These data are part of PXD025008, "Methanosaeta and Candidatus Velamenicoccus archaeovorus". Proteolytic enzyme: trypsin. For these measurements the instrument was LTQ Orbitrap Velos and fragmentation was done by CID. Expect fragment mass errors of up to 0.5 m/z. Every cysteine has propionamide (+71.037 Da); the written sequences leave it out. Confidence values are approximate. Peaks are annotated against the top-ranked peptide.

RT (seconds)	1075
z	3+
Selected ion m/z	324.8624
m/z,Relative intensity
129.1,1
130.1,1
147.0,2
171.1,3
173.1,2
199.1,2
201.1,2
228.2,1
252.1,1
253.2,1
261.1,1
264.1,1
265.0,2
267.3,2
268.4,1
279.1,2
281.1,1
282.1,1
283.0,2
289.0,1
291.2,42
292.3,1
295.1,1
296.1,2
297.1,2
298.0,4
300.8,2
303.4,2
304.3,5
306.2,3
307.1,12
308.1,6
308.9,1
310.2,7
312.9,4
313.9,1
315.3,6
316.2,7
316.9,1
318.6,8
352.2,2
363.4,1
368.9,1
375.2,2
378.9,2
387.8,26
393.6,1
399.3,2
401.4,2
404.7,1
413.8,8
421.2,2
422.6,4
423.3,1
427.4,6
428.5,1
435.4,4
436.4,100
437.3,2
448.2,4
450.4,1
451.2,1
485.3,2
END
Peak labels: y7 2+ = 387.8, y8 2+ +P = 436.4, b2 +TP = 199.1, b8 2+ = 413.8
Matches:
  TPASLKIDK (secure)
Mods: none; Molecular formula: C43H77N11O14; Mass error: +0.2 ppm; Intensity explained: 42%; Bonds covered: 3 of 8; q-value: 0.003